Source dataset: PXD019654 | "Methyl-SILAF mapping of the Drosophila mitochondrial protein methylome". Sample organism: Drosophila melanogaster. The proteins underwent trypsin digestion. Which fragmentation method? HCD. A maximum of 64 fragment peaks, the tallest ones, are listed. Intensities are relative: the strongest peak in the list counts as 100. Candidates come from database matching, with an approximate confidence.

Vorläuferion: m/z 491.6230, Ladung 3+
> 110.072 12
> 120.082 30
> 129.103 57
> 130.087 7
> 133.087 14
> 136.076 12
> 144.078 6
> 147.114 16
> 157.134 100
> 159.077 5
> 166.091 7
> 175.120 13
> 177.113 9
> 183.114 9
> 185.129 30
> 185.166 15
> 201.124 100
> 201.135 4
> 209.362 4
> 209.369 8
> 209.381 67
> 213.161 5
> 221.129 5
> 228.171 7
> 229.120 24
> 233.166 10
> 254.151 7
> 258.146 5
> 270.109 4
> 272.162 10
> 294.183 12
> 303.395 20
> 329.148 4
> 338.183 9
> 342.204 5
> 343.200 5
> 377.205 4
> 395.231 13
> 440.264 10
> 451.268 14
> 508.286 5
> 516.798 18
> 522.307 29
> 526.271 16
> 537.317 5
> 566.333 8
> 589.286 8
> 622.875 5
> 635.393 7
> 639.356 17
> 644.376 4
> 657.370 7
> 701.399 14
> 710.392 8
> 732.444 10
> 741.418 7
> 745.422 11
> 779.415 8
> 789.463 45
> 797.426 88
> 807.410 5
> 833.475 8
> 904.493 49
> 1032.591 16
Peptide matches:
- DLIVKDGPLALYR: confident
Modified residues: none | Molecular formula: C68H113N17O19 | Monoisotopic mass: 1471.8399 Da | Explained intensity: 35% | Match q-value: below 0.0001 | Protein match: Congested-like trachea protein (colt, Q9VQG4) | Location: 260-272 | Neutral mass: 1471.847 Da | Order not shown by the fragments: D1-L2
Interpreted peaks: 136.076 -> imm. Y, 175.120 -> y1, 201.124 -> a2, 229.120 -> b2, 270.109 -> int DGP, 338.183 -> y2, 342.204 -> b3, 343.200 -> int VKD, 451.268 -> y3, 508.286 -> y9-NH3^2, 516.798 -> y9^2, 522.307 -> y4, 566.333 -> y10^2, 622.875 -> y11^2, 635.393 -> y5, 732.444 -> y6, 741.418 -> b7, 789.463 -> y7, 904.493 -> y8, 1032.591 -> y9